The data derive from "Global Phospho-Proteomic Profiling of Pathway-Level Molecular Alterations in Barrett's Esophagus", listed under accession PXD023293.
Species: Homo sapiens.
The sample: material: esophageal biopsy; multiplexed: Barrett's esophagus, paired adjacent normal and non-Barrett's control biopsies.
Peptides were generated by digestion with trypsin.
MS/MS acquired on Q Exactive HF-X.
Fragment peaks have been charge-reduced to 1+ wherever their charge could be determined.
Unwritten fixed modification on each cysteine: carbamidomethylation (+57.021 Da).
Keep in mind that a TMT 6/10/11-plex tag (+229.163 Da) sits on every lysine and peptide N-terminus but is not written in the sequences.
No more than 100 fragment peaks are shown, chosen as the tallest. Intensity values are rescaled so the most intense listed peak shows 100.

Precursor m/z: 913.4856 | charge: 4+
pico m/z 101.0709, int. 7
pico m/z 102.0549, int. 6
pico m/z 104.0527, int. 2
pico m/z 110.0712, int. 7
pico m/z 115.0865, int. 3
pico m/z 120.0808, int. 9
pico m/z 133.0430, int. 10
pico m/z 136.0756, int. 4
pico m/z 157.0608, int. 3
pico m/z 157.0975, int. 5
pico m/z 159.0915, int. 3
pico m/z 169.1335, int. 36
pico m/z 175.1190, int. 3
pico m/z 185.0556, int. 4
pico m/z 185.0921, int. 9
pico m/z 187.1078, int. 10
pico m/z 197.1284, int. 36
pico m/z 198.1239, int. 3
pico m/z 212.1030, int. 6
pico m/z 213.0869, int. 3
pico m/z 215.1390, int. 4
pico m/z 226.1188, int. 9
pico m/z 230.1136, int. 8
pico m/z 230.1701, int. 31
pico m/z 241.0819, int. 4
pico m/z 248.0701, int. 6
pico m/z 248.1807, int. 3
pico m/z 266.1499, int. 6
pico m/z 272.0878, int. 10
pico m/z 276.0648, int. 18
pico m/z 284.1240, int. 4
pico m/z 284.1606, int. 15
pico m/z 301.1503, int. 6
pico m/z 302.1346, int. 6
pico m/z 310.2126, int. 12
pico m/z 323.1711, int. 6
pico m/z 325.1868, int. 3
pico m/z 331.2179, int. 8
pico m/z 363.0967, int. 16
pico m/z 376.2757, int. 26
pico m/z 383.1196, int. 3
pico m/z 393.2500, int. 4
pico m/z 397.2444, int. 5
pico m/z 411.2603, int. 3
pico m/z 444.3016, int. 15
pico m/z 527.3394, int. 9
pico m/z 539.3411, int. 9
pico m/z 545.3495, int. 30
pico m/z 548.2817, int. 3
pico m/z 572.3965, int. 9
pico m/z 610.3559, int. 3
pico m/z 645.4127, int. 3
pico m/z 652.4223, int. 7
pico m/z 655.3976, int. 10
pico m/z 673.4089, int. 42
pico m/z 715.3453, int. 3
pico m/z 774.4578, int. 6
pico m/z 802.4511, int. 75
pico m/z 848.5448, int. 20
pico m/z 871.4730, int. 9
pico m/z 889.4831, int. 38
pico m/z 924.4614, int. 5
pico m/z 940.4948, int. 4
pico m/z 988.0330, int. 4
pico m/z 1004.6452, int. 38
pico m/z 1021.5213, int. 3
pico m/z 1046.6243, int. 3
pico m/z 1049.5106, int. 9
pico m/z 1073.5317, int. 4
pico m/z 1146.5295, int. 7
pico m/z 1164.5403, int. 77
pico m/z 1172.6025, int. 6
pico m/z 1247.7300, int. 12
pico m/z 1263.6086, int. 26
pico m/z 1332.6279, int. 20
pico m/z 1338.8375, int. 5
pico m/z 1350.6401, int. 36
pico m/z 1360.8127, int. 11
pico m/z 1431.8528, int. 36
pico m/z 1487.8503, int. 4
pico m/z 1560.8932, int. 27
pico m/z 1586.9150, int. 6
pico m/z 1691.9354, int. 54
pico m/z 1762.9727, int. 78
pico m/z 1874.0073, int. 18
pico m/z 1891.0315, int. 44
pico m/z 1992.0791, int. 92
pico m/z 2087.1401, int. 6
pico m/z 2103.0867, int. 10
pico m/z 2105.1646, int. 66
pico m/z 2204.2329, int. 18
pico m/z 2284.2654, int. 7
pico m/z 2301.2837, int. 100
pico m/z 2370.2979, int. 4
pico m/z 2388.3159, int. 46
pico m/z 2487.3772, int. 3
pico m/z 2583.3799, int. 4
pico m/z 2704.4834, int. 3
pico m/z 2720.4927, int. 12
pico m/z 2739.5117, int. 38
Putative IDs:
1. TLTQESCDVSPVLTQAMEALQDRPVLYK, probability 0.99
Monoisotopic mass: 3649.9101 Da | Backbone bonds with an ion: 25 of 27 | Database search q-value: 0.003 | Protein match: Conserved oligomeric Golgi complex subunit 6 (COG6, Q9Y2V7) | Protein's organism: Homo sapiens | Order not fixed by the main ion series: Q21-D22, P24-V25
Assignments:
- y1, 376.2757
- y2, 539.3411
- y3, 652.4223
- y5, 848.5448
- y6, 1004.6452
- y8, 1247.7300
- y9, 1360.8127
- y10, 1431.8528
- y11, 1560.8932
- y12, 1691.9354
- y13, 1762.9727
- y14, 1891.0315
- y15, 1992.0791
- y16, 2105.1646
- y17, 2204.2329
- y18, 2301.2837
- y19, 2388.3159
- y20, 2487.3772
- b1, 331.2179
- b2, 444.3016
- b3, 545.3495
- b4, 673.4089
- b5, 802.4511
- b6, 889.4831
- b7, 1049.5106
- b8, 1164.5403
- b9, 1263.6086
- b10, 1350.6401
- y14-NH3, 1874.0073
- y15-NH3(2+), 988.0330
- y16-H2O, 2087.1401
- y18-NH3, 2284.2654
- y19-H2O, 2370.2979
- b3-H2O, 527.3394
- b4-H2O, 655.3976
- b6-H2O, 871.4730
- b8-H2O, 1146.5295
- b10-H2O, 1332.6279
- a4, 645.4127
- a5, 774.4578
- a7, 1021.5213
- internal SP-CO, 157.0975
- internal PV-CO, 169.1335
- internal SP, 185.0921
- internal VS, 187.1078
- internal PV, 197.1284
- internal TQ-H2O, 212.1030
- internal LT, 215.1390
- internal TQ, 230.1136
- internal SC, 248.0701
- internal VSP-H2O, 266.1499
- internal CD, 276.0648
- internal DVS-H2O, 284.1240
- internal VSP, 284.1606
- internal TQA, 301.1503
- internal DVS, 302.1346
- internal PVL, 310.2126
- internal SCD, 363.0967
- internal SPVL, 397.2444
- internal PVLT, 411.2603
- internal PVLTQA, 610.3559
- imm Q, 101.0709
- imm E, 102.0549
- imm M, 104.0527
- imm C(cam), 133.0430
- imm Y, 136.0756
- cleaved tag, 230.1701